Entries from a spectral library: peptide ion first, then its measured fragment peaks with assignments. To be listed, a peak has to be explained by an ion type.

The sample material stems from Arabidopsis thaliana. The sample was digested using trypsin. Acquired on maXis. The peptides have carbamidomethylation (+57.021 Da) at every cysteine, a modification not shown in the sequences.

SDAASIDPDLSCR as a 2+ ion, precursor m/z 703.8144
274.106 : 20 <b3>; 345.141 : 24 <b4>; 414.160 : 32 <b5-H2O>; 535.261 : 20 <y4>; 747.346 : 100 <y6>; 862.373 : 62 <y7>;
975.457 : 21 <y8>; 1062.495 : 39 <y9>; 1133.530 : 23 <y10>
Confidence: very strong

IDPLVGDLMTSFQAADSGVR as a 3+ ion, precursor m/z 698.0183
326.174 : 8 <b3>; 393.196 : 11 <y8-H2O^2>; 411.257 : 17 <a4>; 418.238 : 15 <y4>; 439.257 : 16 <b4>; 533.265 : 34 <y5>;
538.323 : 26 <b5>; 604.306 : 65 <y6>; 675.343 : 100 <y7>; 785.398 : 10 <y8-H2O>; 786.376 : 13 <y8-NH3>; 803.397 : 58 <y8>;
823.457 : 16 <b8>; 950.475 : 14 <y9>; 954.501 : 12 <b9>; 1037.508 : 12 <y10>; 1138.558 : 17 <y11>
Confidence: very strong